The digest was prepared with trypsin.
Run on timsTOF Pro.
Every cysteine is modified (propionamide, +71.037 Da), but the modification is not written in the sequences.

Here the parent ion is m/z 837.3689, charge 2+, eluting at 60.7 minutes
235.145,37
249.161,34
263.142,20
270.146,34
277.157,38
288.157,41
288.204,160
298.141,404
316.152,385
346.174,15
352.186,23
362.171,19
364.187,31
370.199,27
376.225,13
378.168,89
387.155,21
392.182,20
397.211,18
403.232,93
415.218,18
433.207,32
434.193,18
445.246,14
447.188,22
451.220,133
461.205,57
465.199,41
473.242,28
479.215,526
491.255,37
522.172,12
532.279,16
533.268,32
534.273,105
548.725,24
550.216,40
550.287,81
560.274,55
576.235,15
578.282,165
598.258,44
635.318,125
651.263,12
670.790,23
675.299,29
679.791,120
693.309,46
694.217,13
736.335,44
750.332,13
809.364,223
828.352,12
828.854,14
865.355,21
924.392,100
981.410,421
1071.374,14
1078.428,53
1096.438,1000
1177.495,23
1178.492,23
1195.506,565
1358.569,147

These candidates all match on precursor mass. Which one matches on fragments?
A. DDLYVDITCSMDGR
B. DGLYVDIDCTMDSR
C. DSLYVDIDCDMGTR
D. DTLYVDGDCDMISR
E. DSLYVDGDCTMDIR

The answer is E.

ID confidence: 99%
Assignments: 288.204 -> y2, 403.232 -> y3, 534.273 -> y4, 635.318 -> y5, 809.364 -> y6, 924.392 -> y7, 981.410 -> y8, 1096.438 -> y9, 548.725 -> y9^2, 1195.506 -> y10, 598.258 -> y10^2, 1358.569 -> y11, 679.791 -> y11^2, 736.335 -> y12^2, 316.152 -> b3, 479.215 -> b4, 578.282 -> b5, 693.309 -> b6, 750.332 -> b7, 865.355 -> b8, 1078.428 -> y9-H2O, 1177.495 -> y10-H2O, 1178.492 -> y10-NH3, 670.790 -> y11-H2O^2, 298.141 -> b3-H2O, 461.205 -> b4-H2O, 560.274 -> b5-H2O, 675.299 -> b6-H2O, 288.157 -> a3, 451.220 -> a4, 550.287 -> a5, 828.352 -> precursor-H2O^2, 828.854 -> precursor-NH3^2, 249.161 -> int. LY-CO, 277.157 -> int. LY, 346.174 -> int. SLY-H2O, 364.187 -> int. SLY, 376.225 -> int. LYV, 378.168 -> int. YVD, 387.155 -> int. VDGD, 522.172 -> int. DCTM